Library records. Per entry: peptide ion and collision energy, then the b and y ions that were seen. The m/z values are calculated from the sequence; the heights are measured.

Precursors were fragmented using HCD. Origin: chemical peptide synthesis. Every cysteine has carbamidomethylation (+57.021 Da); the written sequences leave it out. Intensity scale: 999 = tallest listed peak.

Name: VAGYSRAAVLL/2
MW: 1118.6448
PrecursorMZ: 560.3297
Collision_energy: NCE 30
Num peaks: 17
132.102 190 y1
171.113 300 b2
228.134 80 b3
245.186 400 y2
388.706 160 b8++
438.240 80 b9++
494.782 20 b10++
634.331 30 b6
642.430 10 y6
705.368 100 b7
729.462 140 y7
776.405 310 b8
875.473 999 b9
892.525 50 y8
949.547 639 y9
988.557 260 b10
1020.584 230 y10

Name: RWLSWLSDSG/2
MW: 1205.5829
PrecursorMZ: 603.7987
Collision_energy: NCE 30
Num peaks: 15
163.071 719 y2
278.098 130 y3
343.188 60 b2
365.130 140 y4
365.195 90 b5++
421.737 100 b6++
456.272 260 b3
465.253 100 b7++
478.214 60 y5
543.304 260 b4
566.283 30 b9++
729.383 999 b5
842.467 939 b6
929.499 400 b7
1044.526 629 b8

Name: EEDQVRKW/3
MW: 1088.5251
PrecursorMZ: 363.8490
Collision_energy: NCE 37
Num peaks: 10
205.097 369 y1
245.150 87 y3++
294.684 174 y4++
333.192 239 y2
358.714 87 y5++
416.227 217 y6++
489.293 760 y3
588.362 999 y4
716.420 195 y5
831.447 87 y6

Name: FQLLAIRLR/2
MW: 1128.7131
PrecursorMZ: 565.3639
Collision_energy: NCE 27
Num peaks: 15
175.119 569 y1
276.134 999 b2
288.203 110 y2
371.258 100 y6++
389.218 500 b3
427.800 190 y7++
444.304 100 y3
491.830 220 y8++
502.302 110 b4
573.340 80 b5
628.425 280 y5
741.509 280 y6
842.525 120 b7
854.593 440 y7
955.609 390 b8

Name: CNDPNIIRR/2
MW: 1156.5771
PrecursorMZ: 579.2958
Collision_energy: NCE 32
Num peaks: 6
175.119 80 y1
275.081 20 b2
384.746 999 y6++
390.108 40 b3
768.484 30 y6
983.473 20 b8

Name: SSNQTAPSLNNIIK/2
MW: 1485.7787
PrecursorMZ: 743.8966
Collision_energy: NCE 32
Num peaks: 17
147.113 60 y1
175.071 40 b2
260.197 60 y2
289.114 50 b3
373.281 20 y3
417.173 80 b4
449.771 60 y8++
487.324 50 y4
518.221 60 b5
589.258 50 b6
601.367 90 y5
714.451 40 y6
801.483 50 y7
898.536 999 y8
969.573 330 y9
1070.620 240 y10
1198.679 20 y11

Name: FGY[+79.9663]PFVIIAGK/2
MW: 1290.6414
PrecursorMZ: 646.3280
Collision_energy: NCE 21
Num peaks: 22
147.113 40 y1
204.134 170 y2
205.097 130 b2
275.171 260 y3
388.255 320 y4
422.768 30 y8++
448.127 989 b3
501.340 300 y5
544.283 200 y9++
545.180 20 b4
572.794 360 y10++
600.408 60 y6
692.248 70 b5
747.476 60 y7
791.316 240 b6
844.529 999 y8
904.400 270 b7
1017.485 170 b8
1087.559 170 y9
1088.522 170 b9
1144.580 90 y10
1145.543 60 b10

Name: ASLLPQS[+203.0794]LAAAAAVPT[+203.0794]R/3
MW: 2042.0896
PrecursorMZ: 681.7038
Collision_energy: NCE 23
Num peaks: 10
272.160 280 b3
385.245 460 b4
576.299 999 y3
610.356 30 b6
675.367 350 y4
746.404 290 y5
817.441 310 y6
888.479 110 y7
959.516 110 y8
1030.553 80 y9

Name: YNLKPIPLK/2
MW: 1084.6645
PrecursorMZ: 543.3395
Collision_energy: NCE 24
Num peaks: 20
147.113 569 y1
260.197 100 y2
278.114 889 b2
357.250 769 y3
365.218 10 b6++
391.198 350 b3
404.786 100 y7++
413.745 210 b7++
461.808 460 y8++
470.287 50 b8++
470.334 20 y4
519.293 90 b4
567.386 999 y5
616.345 30 b5
695.481 410 y6
729.429 529 b6
808.565 500 y7
826.482 50 b7
922.608 60 y8
939.566 440 b8

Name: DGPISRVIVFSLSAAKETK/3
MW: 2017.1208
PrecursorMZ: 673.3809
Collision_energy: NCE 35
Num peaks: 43
147.113 519 y1
173.056 50 b2
248.160 390 y2
270.108 100 b3
288.671 20 y5++
313.666 130 b6++
324.190 50 y6++
363.201 260 b7++
367.706 260 y7++
377.203 110 y3
383.193 70 b4
419.743 230 b8++
424.248 180 y8++
467.764 190 y9++
469.277 220 b9++
470.225 30 b5
505.298 190 y4
541.298 170 y10++
542.811 80 b10++
576.335 320 y5
586.327 100 b11++
590.832 40 y11++
626.326 120 b6
642.869 20 b12++
647.372 350 y6
686.385 50 b13++
725.394 360 b7
734.404 999 y7
757.422 30 b15++
818.475 160 y15++
821.470 20 b16++
838.478 559 b8
847.488 260 y8
875.017 90 y16++
885.991 100 b17++
923.543 60 y17++
934.520 360 y9
936.515 30 b18++
937.547 539 b9
1081.589 220 y10
1084.615 120 b10
1171.647 150 b11
1180.657 30 y11

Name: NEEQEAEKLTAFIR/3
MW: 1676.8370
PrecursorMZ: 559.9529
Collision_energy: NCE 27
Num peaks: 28
175.119 50 y1
244.093 340 b2
253.658 10 y4++
288.203 40 y2
304.182 40 y5++
360.724 10 y6++
373.135 90 b3
424.771 90 y7++
435.271 160 y3
479.709 20 b8++
489.293 50 y8++
501.194 20 b4
506.309 270 y4
524.811 190 y9++
586.775 20 b10++
589.332 230 y10++
607.356 340 y5
630.237 20 b5
653.362 360 y11++
717.883 999 y12++
720.440 140 y6
782.404 190 y13++
830.316 20 b7
848.535 40 y7
958.411 10 b8
977.578 20 y8
1048.615 20 y9
1177.658 10 y10

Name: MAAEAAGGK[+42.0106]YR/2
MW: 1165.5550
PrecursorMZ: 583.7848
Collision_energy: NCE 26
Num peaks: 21
175.119 40 y1
203.085 390 b2
274.122 380 b3
338.182 70 y2
347.188 20 y6++
382.706 40 y7++
403.165 190 b4
447.227 20 y8++
474.202 140 b5
482.746 80 y9++
508.288 40 y3
518.265 30 y10++
545.239 90 b6
565.309 180 y4
602.260 20 b7
622.331 999 y5
693.368 919 y6
764.405 829 y7
893.448 380 y8
964.485 430 y9
1035.522 120 y10